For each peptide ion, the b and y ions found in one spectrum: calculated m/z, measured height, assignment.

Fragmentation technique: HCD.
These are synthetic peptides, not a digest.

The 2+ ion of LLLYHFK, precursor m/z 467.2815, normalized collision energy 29
147.113 <0.098> y1
227.175 <0.370> b2
294.181 <0.146> y2
410.739 <0.083> y6++
431.240 <0.313> y3
594.303 <0.378> y4
707.388 <1.000> y5
820.472 <0.395> y6

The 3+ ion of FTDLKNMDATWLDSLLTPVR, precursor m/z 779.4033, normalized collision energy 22
175.119 <0.044> y1
371.240 <0.625> y3
472.288 <1.000> y4
569.266 <0.078> b10++
585.372 <0.958> y5
600.343 <0.086> y10++
662.306 <0.280> b11++
698.456 <0.206> y6
718.848 <0.259> b12++
776.361 <0.210> b13++
785.488 <0.251> y7
819.877 <0.241> b14++
876.419 <0.172> b15++
900.515 <0.661> y8
932.961 <0.110> b16++
983.485 <0.185> b17++
1013.599 <0.337> y9
1036.477 <0.098> b9
1137.525 <0.240> b10

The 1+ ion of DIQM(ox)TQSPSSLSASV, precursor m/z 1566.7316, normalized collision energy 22
504.212 <0.040> b4
605.260 <0.041> b5
733.319 <0.083> b6
747.388 <1.000> y8
820.351 <0.328> b7
834.420 <0.397> y9
962.479 <0.076> y10
1004.435 <0.111> b9
1063.527 <0.109> y11
1091.467 <0.114> b10
1204.551 <0.431> b11
1210.562 <0.089> y12
1291.583 <0.164> b12
1338.621 <0.109> y13
1362.621 <0.283> b13
1449.653 <0.144> b14

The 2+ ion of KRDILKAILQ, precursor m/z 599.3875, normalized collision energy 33
147.076 <0.903> y1
260.160 <0.744> y2
285.203 <0.042> b2
373.245 <0.029> y3
377.750 <0.162> b6++
399.776 <0.015> y7++
400.230 <0.069> b3
413.269 <0.479> b7++
444.282 <0.034> y4
469.811 <0.891> b8++
513.314 <0.032> b4
526.353 <1.000> b9++
572.377 <0.041> y5
626.398 <0.136> b5
754.493 <0.244> b6
798.545 <0.018> y7
825.531 <0.217> b7
913.572 <0.012> y8
938.615 <0.367> b8
1051.699 <0.122> b9

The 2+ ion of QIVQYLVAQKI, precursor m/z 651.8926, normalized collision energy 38
132.102 <0.079> y1
242.150 <0.543> b2
260.197 <1.000> y2
341.218 <0.317> b3
388.255 <0.177> y3
459.293 <0.555> y4
469.277 <0.060> b4
558.361 <0.344> y5
586.345 <0.136> b10++
632.340 <0.086> b5
671.445 <0.234> y6
834.508 <0.223> y7
962.567 <0.106> y8
1061.635 <0.129> y9

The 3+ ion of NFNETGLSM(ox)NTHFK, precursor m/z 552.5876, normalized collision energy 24
147.113 <0.076> y1
262.119 <0.309> b2
294.181 <0.070> y2
376.162 <0.025> b3
397.187 <0.035> y6++
431.240 <0.052> y3
440.703 <0.139> y7++
497.245 <0.054> y8++
505.204 <0.035> b4
525.755 <0.227> y9++
532.288 <0.024> y4
576.279 <0.294> y10++
640.801 <0.177> y11++
646.331 <0.062> y5
697.822 <1.000> y12++
755.325 <0.088> b13++
771.356 <0.114> y13++
776.357 <0.698> b7
793.366 <0.079> y6
880.398 <0.125> y7
993.482 <0.018> y8
1050.504 <0.088> y9
1151.551 <0.048> y10

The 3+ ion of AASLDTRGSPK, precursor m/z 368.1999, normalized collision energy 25
143.081 <0.161> b2
147.113 <0.094> y1
244.166 <0.099> y2
323.188 <0.232> y6++
380.701 <0.103> y7++
437.243 <0.057> y8++
480.759 <1.000> y9++
516.278 <0.313> y10++
645.368 <0.051> y6
760.395 <0.146> y7

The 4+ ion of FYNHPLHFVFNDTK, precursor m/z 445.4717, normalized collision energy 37
147.113 <0.486> y1
248.160 <1.000> y2
311.139 <0.083> b2
363.187 <0.165> y3
455.222 <0.419> b7++
477.230 <0.259> y4
504.251 <0.101> y8++
528.756 <0.121> b8++
562.241 <0.109> b4
578.290 <0.037> b9++
624.299 <0.514> y5
659.294 <0.064> b5
723.367 <0.292> y6
772.378 <0.153> b6
870.436 <0.162> y7
909.437 <0.206> b7
1007.495 <0.048> y8

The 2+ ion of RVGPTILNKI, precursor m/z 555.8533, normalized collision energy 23
132.102 <0.044> y1
256.177 <0.048> b2
260.197 <0.295> y2
312.695 <0.030> b6++
313.198 <0.041> b3
369.237 <0.091> b7++
374.240 <0.236> y3
426.259 <0.034> b8++
487.324 <0.137> y4
490.306 <0.466> b9++
511.299 <0.101> b5
600.408 <0.031> y5
624.383 <0.766> b6
737.467 <1.000> b7
851.510 <1.000> b8
855.530 <0.026> y8
979.605 <0.087> b9

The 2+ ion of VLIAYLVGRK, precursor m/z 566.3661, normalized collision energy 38
147.113 <0.059> y1
213.160 <0.695> b2
286.698 <0.021> y5++
326.244 <0.116> b3
360.235 <0.129> y3
368.229 <0.063> y6++
397.281 <0.048> b4
403.748 <0.065> y7++
459.304 <0.241> y4
460.290 <0.062> y8++
560.344 <0.013> b5
572.388 <0.349> y5
735.451 <0.569> y6
806.488 <1.000> y7
919.572 <0.648> y8
1032.656 <0.078> y9

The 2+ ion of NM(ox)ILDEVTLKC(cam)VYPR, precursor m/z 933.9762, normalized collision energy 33
175.119 <0.094> y1
262.086 <1.000> b2
272.172 <0.193> y2
375.170 <0.395> b3
435.235 <0.141> y3
488.254 <0.086> b4
603.281 <0.062> b5
690.353 <0.047> y11++
694.334 <0.248> y5
746.895 <0.103> y12++
803.437 <0.141> y13++
822.429 <0.327> y6
935.513 <0.154> y7
1036.561 <0.556> y8
1135.629 <0.348> y9
1264.672 <0.347> y10
1379.699 <0.633> y11
1492.783 <0.552> y12
1605.867 <0.181> y13

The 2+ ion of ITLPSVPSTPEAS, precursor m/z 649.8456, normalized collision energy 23
215.139 <0.264> b2
328.223 <0.055> b3
403.182 <0.234> y4
425.276 <0.046> b4
611.376 <0.509> b6
688.315 <0.946> y7
874.415 <0.052> y9
896.509 <0.058> b9
971.468 <1.000> y10
1084.552 <0.140> y11
1122.604 <0.041> b11